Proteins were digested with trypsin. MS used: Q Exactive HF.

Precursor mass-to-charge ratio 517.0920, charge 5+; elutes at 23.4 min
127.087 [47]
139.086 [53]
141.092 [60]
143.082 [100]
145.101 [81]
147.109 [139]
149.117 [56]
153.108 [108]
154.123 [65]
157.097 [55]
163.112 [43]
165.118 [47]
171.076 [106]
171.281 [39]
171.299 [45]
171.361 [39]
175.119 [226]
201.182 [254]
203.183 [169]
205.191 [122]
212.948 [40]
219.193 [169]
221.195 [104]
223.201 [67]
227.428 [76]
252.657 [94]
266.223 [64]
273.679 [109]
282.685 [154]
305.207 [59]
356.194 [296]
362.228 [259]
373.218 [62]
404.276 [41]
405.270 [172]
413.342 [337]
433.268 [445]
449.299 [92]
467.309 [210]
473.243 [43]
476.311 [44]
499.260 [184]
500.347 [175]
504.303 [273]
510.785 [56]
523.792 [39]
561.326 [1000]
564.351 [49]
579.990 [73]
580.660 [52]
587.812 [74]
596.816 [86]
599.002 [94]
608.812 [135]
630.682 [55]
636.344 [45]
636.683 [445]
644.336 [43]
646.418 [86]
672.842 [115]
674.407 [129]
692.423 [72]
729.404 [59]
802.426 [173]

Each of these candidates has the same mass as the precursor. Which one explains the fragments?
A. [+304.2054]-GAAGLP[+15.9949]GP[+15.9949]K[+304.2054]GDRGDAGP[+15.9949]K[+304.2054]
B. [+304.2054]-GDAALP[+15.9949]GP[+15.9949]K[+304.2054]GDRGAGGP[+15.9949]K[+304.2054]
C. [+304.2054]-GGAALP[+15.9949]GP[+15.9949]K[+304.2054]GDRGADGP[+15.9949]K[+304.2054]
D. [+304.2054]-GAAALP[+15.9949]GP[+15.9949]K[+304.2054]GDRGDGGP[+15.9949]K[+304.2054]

A ([+304.2054]-GAAGLP[+15.9949]GP[+15.9949]K[+304.2054]GDRGDAGP[+15.9949]K[+304.2054]).

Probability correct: 85%
Peaks accounted for:
143.082	AA internal
171.076	P[+15.9949]G internal
282.685	y2^2+
362.228	b1
405.270	a2
433.268	b2
476.311	a3
504.303	b3
510.785	y7^2+
561.326	b4
564.351	y2
579.990	y11^3+
587.812	y9-H2O^2+
596.816	y9^2+
599.002	y12^3+
630.682	b14^3+
636.683	y13^3+
646.418	a5
674.407	b5
692.423	y4